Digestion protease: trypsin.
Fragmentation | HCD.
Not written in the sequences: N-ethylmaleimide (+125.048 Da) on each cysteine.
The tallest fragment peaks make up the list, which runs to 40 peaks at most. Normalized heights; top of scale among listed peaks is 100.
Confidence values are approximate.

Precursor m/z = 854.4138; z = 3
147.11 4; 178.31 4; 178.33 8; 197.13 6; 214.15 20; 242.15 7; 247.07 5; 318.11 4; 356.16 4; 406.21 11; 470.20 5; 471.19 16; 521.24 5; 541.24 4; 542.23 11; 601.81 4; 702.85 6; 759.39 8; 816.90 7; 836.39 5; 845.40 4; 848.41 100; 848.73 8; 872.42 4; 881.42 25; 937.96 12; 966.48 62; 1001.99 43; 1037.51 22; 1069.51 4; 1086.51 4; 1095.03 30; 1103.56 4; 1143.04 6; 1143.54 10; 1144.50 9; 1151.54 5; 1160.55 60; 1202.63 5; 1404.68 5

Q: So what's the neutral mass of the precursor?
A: The m/z less the proton mass (1.00728), all multiplied by 3, is 2560.220 Da.

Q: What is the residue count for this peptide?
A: Peptide length = 24 residues.

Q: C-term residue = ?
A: K, that is, lysine.

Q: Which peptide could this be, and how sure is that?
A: QIMDAAGIEDLSDVQNALRN(deam)GAMK (prob. 95%)

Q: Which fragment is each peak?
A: {"y1": 147.11, "a2": 214.15, "b2": 242.15, "internal-MD": 247.07, "internal-MDA": 318.11, "b3-17": 356.16, "y4": 406.21, "b4-18": 470.20, "b4-17": 471.19, "y5": 521.24, "b5-18": 541.24, "b5-17": 542.23, "y11^2": 601.81, "y13^2": 702.85, "y14^2": 759.39, "y15^2": 816.90, "precursor-18^3": 848.41, "precursor-17^3": 848.73, "y16-18^2": 872.42, "y16^2": 881.42, "y17^2": 937.96, "y18^2": 966.48, "y19^2": 1001.99, "y20^2": 1037.51, "b20-18^2": 1069.51, "y21-17^2": 1086.51, "y21^2": 1095.03, "y10": 1103.56, "y22-18^2": 1151.54, "y22^2": 1160.55, "y11": 1202.63, "y13": 1404.68}

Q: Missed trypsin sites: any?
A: Yes, 1: after R19.

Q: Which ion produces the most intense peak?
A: At m/z 848.41 the ion is precursor-18^3, which denotes the whole peptide after loss of water.

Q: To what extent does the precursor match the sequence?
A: Against the calculated m/z of 854.4160, the error is -2.6 ppm.

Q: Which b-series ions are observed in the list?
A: b2.